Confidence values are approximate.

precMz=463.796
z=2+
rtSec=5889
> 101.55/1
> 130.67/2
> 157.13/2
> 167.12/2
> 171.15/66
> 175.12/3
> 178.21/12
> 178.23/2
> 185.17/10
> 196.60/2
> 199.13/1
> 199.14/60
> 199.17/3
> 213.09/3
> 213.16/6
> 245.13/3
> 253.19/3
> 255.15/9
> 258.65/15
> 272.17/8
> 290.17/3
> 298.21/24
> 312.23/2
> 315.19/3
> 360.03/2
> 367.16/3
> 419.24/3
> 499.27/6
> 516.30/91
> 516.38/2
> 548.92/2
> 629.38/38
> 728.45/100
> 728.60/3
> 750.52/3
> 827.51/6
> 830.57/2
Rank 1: VVVLPFPR
Reliability: very strong, 99%
Alternative assignments: none
Mods: none
Explained intensity: 89%
Bonds covered: 7 of 7
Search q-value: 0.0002
Source protein: Cystatin fetuin-B-type domain-containing protein (EGK_11810, G7MJ29)
Neutral mass: 925.577 Da
Annotation: 175.12 -> y1 +R; 272.17 -> y2 +P; 419.24 -> y3 +F; 516.30 -> y4 +P; 258.65 -> y4++; 629.38 -> y5 +L; 315.19 -> y5++; 728.45 -> y6 +V; 827.51 -> y7 +V; 199.14 -> b2 +VV; 298.21 -> b3 +V; 255.15 -> y2-NH3; 499.27 -> y4-NH3; 171.15 -> a2; 185.17 -> internal-VL-CO; 213.16 -> internal-VL; 245.13 -> internal-PF; 312.23 -> internal-VVL

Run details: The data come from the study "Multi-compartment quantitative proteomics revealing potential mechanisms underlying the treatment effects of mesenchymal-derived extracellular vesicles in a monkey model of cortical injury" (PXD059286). Sample origin: Macaca mulatta. Sample conditions: material: depleted plasma; health: cortical injury of primary motor cortex; time: 14 days after injury (before second infusion). Cleaved with trypsin. These are HCD spectra acquired on Orbitrap Fusion Lumos.